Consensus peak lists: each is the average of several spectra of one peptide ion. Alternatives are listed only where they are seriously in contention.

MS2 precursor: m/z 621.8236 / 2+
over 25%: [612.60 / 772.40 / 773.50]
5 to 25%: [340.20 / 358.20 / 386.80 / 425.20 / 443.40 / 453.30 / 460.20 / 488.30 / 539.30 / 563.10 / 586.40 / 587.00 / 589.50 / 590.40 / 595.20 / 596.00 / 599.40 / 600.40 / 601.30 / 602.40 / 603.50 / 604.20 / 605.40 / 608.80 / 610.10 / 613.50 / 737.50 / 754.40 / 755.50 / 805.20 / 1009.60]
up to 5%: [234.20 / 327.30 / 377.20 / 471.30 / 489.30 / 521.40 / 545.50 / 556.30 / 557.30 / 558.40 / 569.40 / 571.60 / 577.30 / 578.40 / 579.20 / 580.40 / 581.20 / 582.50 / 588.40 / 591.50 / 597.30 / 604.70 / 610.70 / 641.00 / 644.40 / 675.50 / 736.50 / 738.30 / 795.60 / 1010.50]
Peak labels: {"y2": 234.20, "y4": 460.20, "y5": 588.40, "y6": 675.50, "y7": 772.40, "b3": 358.20, "b4": 471.30, "b9": 1009.60, "y7-H2O": 754.40, "b3-H2O": 340.20, "b4-H2O": 453.30, "precursor-H2O++": 612.60, "y7-H2O M+1": 755.50, "y7 M+1": 773.50, "b9 M+1": 1010.50}
Call: C(+39.99)LTIPSKPESK
Confidence: confident
Modifications: cyclised carbamidomethylation on C1
Monoisotopic mass: 1241.6326 Da
Bonds covered: 6 of 10
Source protein: Uncharacterized CDP-alcohol phosphatidyltransferase class-I family protein C22A12.10 (SPAC22A12.10, O13901)
Residues: 374-384
Residues whose order the peaks leave open: C1-T3, P8-E9, S10-K11

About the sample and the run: Species sampled: Schizosaccharomyces pombe. Fragmentation: CID. Fragment tolerance: 0.5 m/z.